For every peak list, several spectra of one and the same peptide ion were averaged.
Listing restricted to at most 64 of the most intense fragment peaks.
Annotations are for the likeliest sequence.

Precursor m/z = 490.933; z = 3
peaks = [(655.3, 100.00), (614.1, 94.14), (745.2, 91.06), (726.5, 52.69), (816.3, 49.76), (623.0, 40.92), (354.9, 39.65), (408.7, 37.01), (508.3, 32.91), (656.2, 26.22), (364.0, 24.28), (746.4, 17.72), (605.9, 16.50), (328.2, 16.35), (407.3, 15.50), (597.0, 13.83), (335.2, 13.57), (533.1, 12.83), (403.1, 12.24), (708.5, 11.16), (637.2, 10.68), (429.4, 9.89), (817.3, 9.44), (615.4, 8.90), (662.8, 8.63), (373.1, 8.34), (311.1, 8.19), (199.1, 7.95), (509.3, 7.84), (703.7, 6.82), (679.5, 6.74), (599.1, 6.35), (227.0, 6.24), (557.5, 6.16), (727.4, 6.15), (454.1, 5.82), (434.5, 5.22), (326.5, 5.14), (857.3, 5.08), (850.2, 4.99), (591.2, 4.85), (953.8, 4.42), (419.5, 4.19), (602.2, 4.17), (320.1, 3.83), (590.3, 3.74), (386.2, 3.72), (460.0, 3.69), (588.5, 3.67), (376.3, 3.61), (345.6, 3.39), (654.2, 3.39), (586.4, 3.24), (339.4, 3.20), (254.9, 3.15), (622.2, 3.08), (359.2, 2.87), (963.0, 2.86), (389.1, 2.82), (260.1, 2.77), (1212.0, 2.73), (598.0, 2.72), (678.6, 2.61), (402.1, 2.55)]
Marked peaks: 260.1 is y2 +LK, 407.3 is y3 +F, 508.3 is y4 +T, 655.3 is y5 +F, 328.2 is y5²⁺, 726.5 is y6 +A, 857.3 is y7 +M, 429.4 is y7²⁺, 623.0 is y11²⁺, 679.5 is y12²⁺ +I, 227.0 is b2 +LI, 614.1 is b6, 745.2 is b7 +M, 373.1 is b7²⁺, 816.3 is b8 +A, 408.7 is b8²⁺, 533.1 is b10²⁺ +FT, 662.8 is b12²⁺ +FL, 389.1 is y3-H2O, 637.2 is y5-H2O, 199.1 is a2, 364.0 is y6²⁺ or b7-H2O²⁺, 509.3 is y4 iso1, 656.2 is y5 iso1, 727.4 is y6 iso1, 817.3 is b8 iso1
Potential peptides:
* LIIC[Carbamidomethyl]GGMAFTFLK	0.99
Modified residues: carbamidomethylation on C4; Theoretical neutral mass: 1469.7775 Da; Share of listed intensity explained: 73%; Protein: Phosphoglycerate kinase (pgk1, O60101); Protein positions: 231-243

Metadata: Sampled organism(s): Schizosaccharomyces pombe. Fragmentation mode: CID. Fragment m/z values are accurate only to about 0.5.